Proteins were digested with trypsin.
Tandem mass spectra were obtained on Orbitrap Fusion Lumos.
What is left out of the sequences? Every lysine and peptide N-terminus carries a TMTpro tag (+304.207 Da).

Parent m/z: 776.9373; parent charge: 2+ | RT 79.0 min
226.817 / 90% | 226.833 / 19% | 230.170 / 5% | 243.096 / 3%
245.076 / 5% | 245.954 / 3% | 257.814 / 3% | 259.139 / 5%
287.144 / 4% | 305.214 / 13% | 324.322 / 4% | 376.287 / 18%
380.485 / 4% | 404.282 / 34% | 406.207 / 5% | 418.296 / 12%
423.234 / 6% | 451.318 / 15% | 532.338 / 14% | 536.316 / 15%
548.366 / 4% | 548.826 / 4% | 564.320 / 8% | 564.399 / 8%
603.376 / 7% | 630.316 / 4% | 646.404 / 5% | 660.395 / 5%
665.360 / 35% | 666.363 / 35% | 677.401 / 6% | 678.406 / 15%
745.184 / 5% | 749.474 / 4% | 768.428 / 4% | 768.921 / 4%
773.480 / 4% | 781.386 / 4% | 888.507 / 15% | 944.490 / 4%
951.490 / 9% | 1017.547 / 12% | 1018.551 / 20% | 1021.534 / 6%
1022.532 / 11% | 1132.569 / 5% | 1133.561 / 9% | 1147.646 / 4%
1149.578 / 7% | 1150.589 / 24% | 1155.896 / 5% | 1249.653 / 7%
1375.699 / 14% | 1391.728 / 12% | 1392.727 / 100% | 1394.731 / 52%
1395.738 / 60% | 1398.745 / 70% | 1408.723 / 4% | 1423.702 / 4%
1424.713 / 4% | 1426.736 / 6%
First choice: VQAGLDEIFTR, almost certain
Formula: C63[13C]7H114N16[15N]2O21; Calculated mass: 1551.8581 Da; Intensity explained: 23%
Annotation: 423.234 -> y3, 536.316 -> y4, 665.360 -> y5, 1021.534 -> y9, 1149.578 -> y10, 404.282 -> b1, 532.338 -> b2, 603.376 -> b3, 660.395 -> b4, 773.480 -> b5, 888.507 -> b6, 1017.547 -> b7, 259.139 -> y2-NH3, 406.207 -> y3-NH3, 1132.569 -> y10-NH3, 376.287 -> a1, 768.428 -> prec-NH3²⁺, 305.214 -> tag ion